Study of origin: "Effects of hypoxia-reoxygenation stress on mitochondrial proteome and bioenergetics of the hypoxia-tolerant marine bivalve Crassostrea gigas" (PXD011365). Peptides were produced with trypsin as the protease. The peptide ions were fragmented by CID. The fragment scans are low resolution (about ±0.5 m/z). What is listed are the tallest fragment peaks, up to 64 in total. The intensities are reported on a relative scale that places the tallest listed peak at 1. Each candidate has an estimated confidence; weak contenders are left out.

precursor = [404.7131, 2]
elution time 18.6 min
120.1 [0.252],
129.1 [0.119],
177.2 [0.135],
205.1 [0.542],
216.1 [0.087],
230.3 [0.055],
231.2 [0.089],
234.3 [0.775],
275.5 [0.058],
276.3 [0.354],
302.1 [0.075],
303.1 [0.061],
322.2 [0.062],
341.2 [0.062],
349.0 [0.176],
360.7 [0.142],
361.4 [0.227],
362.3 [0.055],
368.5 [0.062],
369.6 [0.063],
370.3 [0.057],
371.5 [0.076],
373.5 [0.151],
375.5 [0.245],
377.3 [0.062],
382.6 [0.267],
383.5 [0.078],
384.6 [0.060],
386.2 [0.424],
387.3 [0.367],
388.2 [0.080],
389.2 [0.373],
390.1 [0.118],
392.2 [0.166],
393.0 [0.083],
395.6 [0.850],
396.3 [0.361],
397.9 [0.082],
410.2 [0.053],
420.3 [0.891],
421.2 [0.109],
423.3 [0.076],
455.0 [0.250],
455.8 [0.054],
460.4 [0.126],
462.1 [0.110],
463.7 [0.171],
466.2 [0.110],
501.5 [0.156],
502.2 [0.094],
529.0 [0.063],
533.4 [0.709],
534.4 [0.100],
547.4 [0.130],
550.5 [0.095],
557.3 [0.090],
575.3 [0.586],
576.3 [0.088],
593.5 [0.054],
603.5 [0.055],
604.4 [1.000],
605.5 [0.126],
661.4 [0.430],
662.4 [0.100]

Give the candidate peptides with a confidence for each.
FGAIADSK
Estimated confidence: 99%

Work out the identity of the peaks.
604.4 -> y6, 420.3 -> y4, 395.6 -> precursor-H2O++, 234.3 -> y2, 533.4 -> y5, 575.3 -> b6, 205.1 -> b2, 661.4 -> y7, 389.2 -> b4, 276.3 -> b3, 177.2 -> a2, 547.4 -> a6, 605.5 -> y6 M+1, 460.4 -> b5, 390.1 -> b4 M+1, 421.2 -> y4 M+1, 534.4 -> y5 M+1, 557.3 -> b6-H2O, 576.3 -> b6 M+1

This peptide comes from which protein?
Aminopeptidase N (A0A8W8MFB7), residues 180 to 187 (not unique: other genes encoding it, 1).

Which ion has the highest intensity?
The signal at m/z 604.4 corresponds to y6, namely the last 6 residues (AIADSK), charge 1+.